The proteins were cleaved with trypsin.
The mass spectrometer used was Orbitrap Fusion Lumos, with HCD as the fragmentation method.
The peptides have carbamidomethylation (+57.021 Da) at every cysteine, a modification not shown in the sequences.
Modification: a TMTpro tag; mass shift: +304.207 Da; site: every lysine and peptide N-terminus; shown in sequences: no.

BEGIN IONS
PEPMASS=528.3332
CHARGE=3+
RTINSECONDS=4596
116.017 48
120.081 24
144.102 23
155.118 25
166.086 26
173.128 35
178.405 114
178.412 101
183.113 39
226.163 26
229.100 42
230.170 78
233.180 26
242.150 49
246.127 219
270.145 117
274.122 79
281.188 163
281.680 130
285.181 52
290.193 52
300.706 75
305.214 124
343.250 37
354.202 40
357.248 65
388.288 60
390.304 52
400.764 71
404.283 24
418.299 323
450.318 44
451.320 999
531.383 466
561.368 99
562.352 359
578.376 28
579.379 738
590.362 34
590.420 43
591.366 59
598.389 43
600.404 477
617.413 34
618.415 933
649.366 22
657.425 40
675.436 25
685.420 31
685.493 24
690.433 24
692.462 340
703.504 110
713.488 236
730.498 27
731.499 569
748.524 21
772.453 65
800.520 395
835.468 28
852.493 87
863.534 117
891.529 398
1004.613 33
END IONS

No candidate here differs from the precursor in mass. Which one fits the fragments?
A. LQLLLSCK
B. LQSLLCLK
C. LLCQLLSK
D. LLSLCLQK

D; LLSLCLQK.

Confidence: 99%
Fragment ions: 226.163 [y1²⁺] | 242.150 [LQ internal] | 246.127 [LC-CO internal] | 274.122 [LC internal] | 281.680 [y2-NH3²⁺] | 290.193 [y2²⁺] | 305.214 [whole tag] | 390.304 [a1] | 418.299 [b1] | 451.320 [y1] | 531.383 [b2] | 561.368 [y2-H2O] | 562.352 [y2-NH3] | 579.379 [y2] | 590.420 [a3] | 600.404 [b3-H2O] | 618.415 [b3] | 675.436 [y3-NH3] | 692.462 [y3] | 703.504 [a4] | 713.488 [b4-H2O] | 731.499 [b4] | 835.468 [y4-NH3] | 852.493 [y4] | 863.534 [a5] | 891.529 [b5] | 1004.613 [b6]